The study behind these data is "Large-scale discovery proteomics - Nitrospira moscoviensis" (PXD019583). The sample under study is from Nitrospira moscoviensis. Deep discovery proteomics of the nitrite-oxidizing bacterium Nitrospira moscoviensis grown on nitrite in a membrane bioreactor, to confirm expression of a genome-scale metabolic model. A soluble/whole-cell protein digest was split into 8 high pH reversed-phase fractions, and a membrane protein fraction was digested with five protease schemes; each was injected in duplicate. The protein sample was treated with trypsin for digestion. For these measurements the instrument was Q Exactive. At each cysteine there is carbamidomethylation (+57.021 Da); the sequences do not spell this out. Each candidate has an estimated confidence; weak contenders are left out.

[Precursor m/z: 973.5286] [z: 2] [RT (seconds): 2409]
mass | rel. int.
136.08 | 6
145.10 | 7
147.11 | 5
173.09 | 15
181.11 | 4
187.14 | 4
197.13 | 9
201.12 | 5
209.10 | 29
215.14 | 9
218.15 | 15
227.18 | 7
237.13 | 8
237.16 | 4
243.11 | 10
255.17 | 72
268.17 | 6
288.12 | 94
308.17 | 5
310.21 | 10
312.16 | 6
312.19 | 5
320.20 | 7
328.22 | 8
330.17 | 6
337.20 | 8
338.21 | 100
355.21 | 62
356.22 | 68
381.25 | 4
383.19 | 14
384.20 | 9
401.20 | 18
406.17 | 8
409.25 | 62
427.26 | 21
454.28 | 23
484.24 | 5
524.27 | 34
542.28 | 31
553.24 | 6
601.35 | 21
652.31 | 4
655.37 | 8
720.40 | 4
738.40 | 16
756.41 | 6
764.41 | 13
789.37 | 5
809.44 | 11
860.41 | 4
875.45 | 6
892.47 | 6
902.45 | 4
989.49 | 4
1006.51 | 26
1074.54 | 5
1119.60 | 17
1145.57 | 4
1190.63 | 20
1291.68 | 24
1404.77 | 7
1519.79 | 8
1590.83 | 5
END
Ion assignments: b_3-H2O at 338.21, int TAD at 288.12, b_2 at 255.17, b_3 at 356.22, b_4-H2O at 409.25, y_3 at 355.21, b_5-H2O at 524.27, b_5 at 542.28, int HA at 209.10, y_8 at 1006.51, y_11 at 1291.68, y_4 at 454.28, y_5 at 601.35, b_4 at 427.26, y_10 at 1190.63, int LTAD at 401.20, y_9 at 1119.60, b_7-H2O at 738.40, y_2 at 218.15, int TA at 173.09, y_6 at 764.41, b_8-H2O at 809.44, int NQ at 243.11, int LT-H2O at 197.13, int FVH at 384.20, int LT at 215.14, y_13 at 1519.79, int NQY at 406.17, a_3 at 328.22, b_6 at 655.37, int VH at 237.13, y_3-H2O at 337.20, a_2 at 227.18, y_12 at 1404.77, int TA-CO at 145.10, b_7 at 756.41, int NQYF at 553.24, int DLT at 330.17, y_7-NH3 at 875.45, y_7 at 892.47, Imm-Y at 136.08, int DLT-H2O at 312.16, y_1 at 147.11, y_2-NH3 at 201.12, int VHA at 308.17, y_14 at 1590.83, int HA-CO at 181.11, y_8-NH3 at 989.49, b_2-H2O at 237.16, int LT-CO at 187.14
Rank 1: [+27.9949]-ILTADLTAINQYFVHAK (high)
Chemical formula: C90H140N22O26
Error: +6.0 ppm
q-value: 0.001
From protein: Bacterioferritin (bfrB, A0A0K2G8K8)
Location: 14-30
Protein's organism: Nitrospira moscoviensis
Neutral mass: 1945.043 Da
Residues the ladder does not order: I1-L2